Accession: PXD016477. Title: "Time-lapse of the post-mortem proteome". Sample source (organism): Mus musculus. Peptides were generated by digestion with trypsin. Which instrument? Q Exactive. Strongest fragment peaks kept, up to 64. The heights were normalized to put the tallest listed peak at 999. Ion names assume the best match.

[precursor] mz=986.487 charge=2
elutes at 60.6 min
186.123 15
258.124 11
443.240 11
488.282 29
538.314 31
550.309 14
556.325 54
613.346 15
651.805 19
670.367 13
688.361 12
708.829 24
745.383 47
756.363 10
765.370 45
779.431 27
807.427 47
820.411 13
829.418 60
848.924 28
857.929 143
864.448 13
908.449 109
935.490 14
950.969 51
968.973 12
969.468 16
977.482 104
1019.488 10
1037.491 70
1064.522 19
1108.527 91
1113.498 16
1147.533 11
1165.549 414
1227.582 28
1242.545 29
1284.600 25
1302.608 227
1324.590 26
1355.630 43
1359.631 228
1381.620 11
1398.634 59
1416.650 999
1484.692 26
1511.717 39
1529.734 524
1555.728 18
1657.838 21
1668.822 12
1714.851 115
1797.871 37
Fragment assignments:
488.282: y4
688.361: y6 +AE
745.383: y7 +G
908.449: y8 +Y
1037.491: y9 +E
1108.527: y10 +A
1165.549: y11 +G
1302.608: y12 +H
651.805: y12(2+)
1359.631: y13 +G
1416.650: y14 +G
708.829: y14(2+)
1529.734: y15 +I
765.370: y15(2+)
1657.838: y16 +K
829.418: y16(2+)
1714.851: y17 +G
857.929: y17(2+)
950.969: y18(2+) +W
258.124: b2 +AW
443.240: b4 +GK
556.325: b5 +I
613.346: b6 +G
670.367: b7 +G
807.427: b8 +H
864.448: b9 +G
935.490: b10 +A
1064.522: b11 +E
1227.582: b12 +Y
1484.692: b15 +GAE
1555.728: b16 +A
1668.822: b17 +L
1797.871: b18 +E
1019.488: y9-H2O
1147.533: y11-H2O
1398.634: y14-H2O
1511.717: y15-H2O
756.363: y15-H2O(2+)
820.411: y16-H2O(2+)
848.924: y17-H2O(2+)
538.314: b5-H2O
779.431: a8
977.482: precursor-H2O(2+)
186.123: int(GK)
Candidate peptides:
* AWGKIGGHGAEYGAEALER (prob. 99%)
PTMs: none
Elemental formula: C87H130N26O27
Explained intensity: 95%
Cleavages seen: 17 of 18
Precursor neutral mass: 1970.959 Da
Residues whose order the peaks leave open: A14-E15